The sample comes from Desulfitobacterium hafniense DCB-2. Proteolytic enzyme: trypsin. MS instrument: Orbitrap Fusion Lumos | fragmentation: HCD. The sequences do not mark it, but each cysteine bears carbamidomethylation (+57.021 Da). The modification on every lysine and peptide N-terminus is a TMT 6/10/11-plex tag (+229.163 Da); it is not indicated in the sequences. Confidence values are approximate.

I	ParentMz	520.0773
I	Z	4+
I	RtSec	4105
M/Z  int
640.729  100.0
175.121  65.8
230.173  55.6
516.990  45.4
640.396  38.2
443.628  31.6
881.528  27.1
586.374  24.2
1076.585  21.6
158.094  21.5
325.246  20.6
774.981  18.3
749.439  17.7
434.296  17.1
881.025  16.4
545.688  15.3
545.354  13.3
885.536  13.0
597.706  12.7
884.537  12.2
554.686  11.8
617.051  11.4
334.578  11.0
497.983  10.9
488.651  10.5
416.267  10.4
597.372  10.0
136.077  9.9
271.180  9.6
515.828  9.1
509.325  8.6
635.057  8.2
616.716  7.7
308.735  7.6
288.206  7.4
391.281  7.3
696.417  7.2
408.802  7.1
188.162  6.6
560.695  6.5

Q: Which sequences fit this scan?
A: GKKPTEYGIQLR
Est. probability: 0.99

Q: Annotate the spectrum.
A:
  175.121 y1
  288.206 y2
  416.267 y3
  586.374 y5
  749.439 y6
  1076.585 y9
  597.706 y11(3+)
  334.578 b3(3+)
  443.628 b6(3+)
  497.983 b7(3+)
  774.981 b8(2+)
  516.990 b8(3+)
  554.686 b9(3+)
  597.372 b10(3+)
  158.094 y1-NH3
  271.180 y2-NH3
  515.828 precursor-NH3(4+)
  136.077 Imm-Y
  230.173 whole tag

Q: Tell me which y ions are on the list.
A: y1, y2, y3, y5, y6, y9 and y11.

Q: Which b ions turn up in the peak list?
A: b3, b6, b7, b8, b9 and b10.

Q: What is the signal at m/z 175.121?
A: The peak at m/z 175.121 comes from y1, that is, the last residue (R), charge 1+.

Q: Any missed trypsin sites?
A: n = 1; after K2.